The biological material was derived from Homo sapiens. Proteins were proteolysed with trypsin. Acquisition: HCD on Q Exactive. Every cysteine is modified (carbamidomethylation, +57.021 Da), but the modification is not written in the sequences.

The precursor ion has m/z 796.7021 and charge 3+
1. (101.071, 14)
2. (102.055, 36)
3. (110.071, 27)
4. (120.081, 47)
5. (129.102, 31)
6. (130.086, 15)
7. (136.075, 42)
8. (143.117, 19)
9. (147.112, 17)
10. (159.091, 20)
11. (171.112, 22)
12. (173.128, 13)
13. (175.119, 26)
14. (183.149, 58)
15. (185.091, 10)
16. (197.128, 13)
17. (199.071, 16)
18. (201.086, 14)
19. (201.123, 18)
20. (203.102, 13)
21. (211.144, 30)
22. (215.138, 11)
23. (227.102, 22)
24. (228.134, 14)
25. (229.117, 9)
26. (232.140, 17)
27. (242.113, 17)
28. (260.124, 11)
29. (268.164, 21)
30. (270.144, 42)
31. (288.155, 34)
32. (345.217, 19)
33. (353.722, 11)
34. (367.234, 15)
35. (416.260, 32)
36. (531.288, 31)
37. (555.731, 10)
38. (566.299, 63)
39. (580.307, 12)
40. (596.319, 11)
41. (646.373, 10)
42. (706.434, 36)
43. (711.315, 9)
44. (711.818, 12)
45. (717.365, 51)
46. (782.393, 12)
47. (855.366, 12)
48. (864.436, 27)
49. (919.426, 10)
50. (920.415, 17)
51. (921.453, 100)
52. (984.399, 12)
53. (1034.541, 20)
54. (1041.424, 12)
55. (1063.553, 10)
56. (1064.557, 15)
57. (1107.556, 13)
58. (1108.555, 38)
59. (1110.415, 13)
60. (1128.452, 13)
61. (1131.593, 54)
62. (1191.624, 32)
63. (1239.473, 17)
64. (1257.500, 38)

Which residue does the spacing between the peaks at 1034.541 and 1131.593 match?
Here the gap is 97.052, a match for proline (P) with its residue mass of 97.053.

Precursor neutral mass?
2387.084 Da, obtained as 3 × (m/z − 1.00728).

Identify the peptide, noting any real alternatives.
* VTIHECDEGSEPLGFWDALGR: confident

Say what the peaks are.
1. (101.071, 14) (none)
2. (102.055, 36) (imm. E)
3. (110.071, 27) (imm. H)
4. (120.081, 47) (imm. F)
5. (129.102, 31) (none)
6. (130.086, 15) (none)
7. (136.075, 42) (none)
8. (143.117, 19) (internal-LG-CO)
9. (147.112, 17) (none)
10. (159.091, 20) (imm. W)
11. (171.112, 22) (internal-LG)
12. (173.128, 13) (a2)
13. (175.119, 26) (y1)
14. (183.149, 58) (internal-PL-CO)
15. (185.091, 10) (none)
16. (197.128, 13) (internal-TI-H2O)
17. (199.071, 16) (none)
18. (201.086, 14) (none)
19. (201.123, 18) (b2)
20. (203.102, 13) (none)
21. (211.144, 30) (internal-PL)
22. (215.138, 11) (internal-TI)
23. (227.102, 22) (internal-EP)
24. (228.134, 14) (none)
25. (229.117, 9) (none)
26. (232.140, 17) (y2)
27. (242.113, 17) (none)
28. (260.124, 11) (none)
29. (268.164, 21) (internal-PLG)
30. (270.144, 42) (none)
31. (288.155, 34) (none)
32. (345.217, 19) (none)
33. (353.722, 11) (none)
34. (367.234, 15) (none)
35. (416.260, 32) (y4)
36. (531.288, 31) (y5)
37. (555.731, 10) (b10-H2O++)
38. (566.299, 63) (y10++)
39. (580.307, 12) (b5)
40. (596.319, 11) (none)
41. (646.373, 10) (none)
42. (706.434, 36) (none)
43. (711.315, 9) (none)
44. (711.818, 12) (none)
45. (717.365, 51) (y6)
46. (782.393, 12) (none)
47. (855.366, 12) (b7)
48. (864.436, 27) (y7)
49. (919.426, 10) (none)
50. (920.415, 17) (none)
51. (921.453, 100) (y8)
52. (984.399, 12) (b8)
53. (1034.541, 20) (y9)
54. (1041.424, 12) (b9)
55. (1063.553, 10) (none)
56. (1064.557, 15) (none)
57. (1107.556, 13) (none)
58. (1108.555, 38) (none)
59. (1110.415, 13) (none)
60. (1128.452, 13) (b10)
61. (1131.593, 54) (y10)
62. (1191.624, 32) (none)
63. (1239.473, 17) (none)
64. (1257.500, 38) (b11)

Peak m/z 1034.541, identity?
The m/z 1034.541 peak is y9, meaning the last 9 residues (LGFWDALGR), charge 1+.